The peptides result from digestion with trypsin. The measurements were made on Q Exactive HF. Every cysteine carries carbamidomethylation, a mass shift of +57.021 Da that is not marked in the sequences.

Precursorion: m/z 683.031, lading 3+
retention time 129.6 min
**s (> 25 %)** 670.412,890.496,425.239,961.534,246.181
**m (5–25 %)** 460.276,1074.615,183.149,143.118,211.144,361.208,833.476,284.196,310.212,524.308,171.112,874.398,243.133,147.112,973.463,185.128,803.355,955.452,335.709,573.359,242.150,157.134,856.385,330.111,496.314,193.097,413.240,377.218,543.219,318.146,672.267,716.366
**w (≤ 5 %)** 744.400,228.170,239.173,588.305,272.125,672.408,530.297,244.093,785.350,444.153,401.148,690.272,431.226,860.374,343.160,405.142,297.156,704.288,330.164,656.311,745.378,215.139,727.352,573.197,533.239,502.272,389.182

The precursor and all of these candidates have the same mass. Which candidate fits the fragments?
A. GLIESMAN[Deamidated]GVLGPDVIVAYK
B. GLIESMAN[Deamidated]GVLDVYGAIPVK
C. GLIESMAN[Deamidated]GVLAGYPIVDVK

Select C (GLIESMAN[Deamidated]GVLAGYPIVDVK). Matching the b and y ions to the spectrum gives 8 for A, 9 for B and 16 for C.

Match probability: 95%
Assigned peaks: 143.118 is a2 | 147.112 is y1 | 157.134 is internal LA-CO | 171.112 is b2 | 183.149 is internal PI-CO | 185.128 is internal LA | 211.144 is internal PI | 215.139 is internal IE-CO | 228.170 is y2-H2O | 242.150 is internal LAG | 243.133 is internal IE | 244.093 is internal AN[Deamidated]G | 246.181 is y2 | 272.125 is internal N[Deamidated]GV | 284.196 is b3 | 310.212 is internal PIV | 318.146 is internal GYP | 330.164 is internal IES | 335.709 is y6^2+ | 343.160 is internal AN[Deamidated]GV | 361.208 is y3 | 389.182 is internal AGYP | 405.142 is internal SMAN[Deamidated] | 413.240 is b4 | 425.239 is internal PIVD | 431.226 is internal GYPI | 460.276 is y4 | 524.308 is internal PIVDV | 573.359 is y5 | 670.412 is y6 | 833.476 is y7 | 856.385 is b9-H2O | 874.398 is b9 | 890.496 is y8 | 955.452 is b10-H2O | 961.534 is y9 | 973.463 is b10 | 1074.615 is y10